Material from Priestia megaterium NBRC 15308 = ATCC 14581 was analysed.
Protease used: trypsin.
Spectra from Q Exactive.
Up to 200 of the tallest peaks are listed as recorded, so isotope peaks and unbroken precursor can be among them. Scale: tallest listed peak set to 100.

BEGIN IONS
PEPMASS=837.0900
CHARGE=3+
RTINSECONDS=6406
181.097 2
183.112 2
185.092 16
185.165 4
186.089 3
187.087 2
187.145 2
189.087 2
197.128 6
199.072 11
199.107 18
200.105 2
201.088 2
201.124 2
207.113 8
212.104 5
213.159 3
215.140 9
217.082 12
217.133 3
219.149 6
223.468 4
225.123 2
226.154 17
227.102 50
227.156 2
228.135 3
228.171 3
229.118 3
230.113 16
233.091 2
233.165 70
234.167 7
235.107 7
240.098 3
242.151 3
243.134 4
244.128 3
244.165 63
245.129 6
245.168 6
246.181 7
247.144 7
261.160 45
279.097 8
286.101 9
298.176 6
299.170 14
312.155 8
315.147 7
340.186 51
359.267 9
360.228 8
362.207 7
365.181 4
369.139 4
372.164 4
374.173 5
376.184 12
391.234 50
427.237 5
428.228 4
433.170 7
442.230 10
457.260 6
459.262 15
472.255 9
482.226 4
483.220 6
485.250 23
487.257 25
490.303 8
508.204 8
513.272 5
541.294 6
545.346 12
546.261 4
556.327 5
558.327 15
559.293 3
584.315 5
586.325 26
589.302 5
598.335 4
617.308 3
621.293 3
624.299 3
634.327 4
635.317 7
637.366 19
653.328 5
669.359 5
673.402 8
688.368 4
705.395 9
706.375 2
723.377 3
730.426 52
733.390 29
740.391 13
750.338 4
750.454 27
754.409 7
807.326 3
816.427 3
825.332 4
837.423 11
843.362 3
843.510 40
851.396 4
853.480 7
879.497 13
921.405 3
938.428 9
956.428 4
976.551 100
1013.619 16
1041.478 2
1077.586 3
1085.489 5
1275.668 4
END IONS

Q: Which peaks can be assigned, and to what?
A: y(8) (976.551), a(2) (233.165), y(2) (244.165), int PEL (340.186), y(3) (391.234), b(2) (261.160), int PELFVF (733.390), y(6) (750.454), int PELFV (586.325), int PELF (487.257), y(5) (637.366), y(2)-H2O (226.154), int TGA (230.113), y(7) (879.497), int FID (376.184), b(9)-H2O (938.428), b(5)-H2O (472.255), y(4) (490.303), int LFV (360.228), a(2) iso1 (234.167), b(3) (362.207), b(6)-H2O (635.317), y(2) iso1 (245.168), b(6) (653.328), int TGA-H2O (212.104), b(10)-H2O (1085.489), b(8)-H2O (851.396), b(9) (956.428), y(11)-H2O (1275.668), b(7)-H2O (750.338), y(2)-H2O iso1 (227.156)

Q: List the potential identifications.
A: FLTGAYDTSFIDTTPELFVFPK (prob. 99%)
Another precursor seems to contribute: VAQGAELAIATLGNDAGIIGGAWLVK, charge 3, m/z 836.80; its peaks: y(2) (246.181), b(3) (299.170), y(3) (359.267), y(4) (545.346), b(7) (669.359), y(6) (673.402), y(7) (730.426), b(8) (740.391), y(8) (843.510), b(9) (853.480), y(10) (1013.619)